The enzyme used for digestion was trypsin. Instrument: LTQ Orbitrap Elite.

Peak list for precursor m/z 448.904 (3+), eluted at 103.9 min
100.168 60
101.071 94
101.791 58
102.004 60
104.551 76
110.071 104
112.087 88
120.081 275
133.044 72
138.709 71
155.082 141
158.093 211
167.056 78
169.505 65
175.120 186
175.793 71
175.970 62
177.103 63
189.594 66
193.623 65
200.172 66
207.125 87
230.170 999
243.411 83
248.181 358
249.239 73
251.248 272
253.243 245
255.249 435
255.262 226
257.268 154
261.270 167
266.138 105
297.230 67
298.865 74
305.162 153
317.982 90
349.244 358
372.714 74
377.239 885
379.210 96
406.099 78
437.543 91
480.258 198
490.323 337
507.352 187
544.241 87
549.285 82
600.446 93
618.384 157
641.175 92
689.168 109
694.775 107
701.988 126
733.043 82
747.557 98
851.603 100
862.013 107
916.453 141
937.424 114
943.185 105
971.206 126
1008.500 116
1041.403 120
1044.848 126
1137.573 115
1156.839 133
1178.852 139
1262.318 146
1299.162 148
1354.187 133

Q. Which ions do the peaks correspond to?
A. 101.071 = Imm-Q | 112.087 = Imm-R-NH3 | 120.081 = Imm-F | 133.044 = Imm-C(cam) | 158.093 = y1-NH3+ | 175.120 = y1+ | 230.170 = tag ion | 305.162 = y2-NH3+ | 349.244 = a1+ | 377.239 = b1+ | 379.210 = y3+ | 480.258 = y4+ | 490.323 = b2+ | 618.384 = b3+

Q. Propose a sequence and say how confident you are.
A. [TMT6plex]-FLQSC[Carbamidomethyl]TGFR, high

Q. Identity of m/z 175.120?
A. The ion y1+ gives the peak at m/z 175.120; it corresponds to the last residue (R), charge 1+.

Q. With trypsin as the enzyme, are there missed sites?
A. No site was missed.

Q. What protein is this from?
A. Phenylalanine-4-hydroxylase (A0A3Q2D4E9), residues 258 to 266.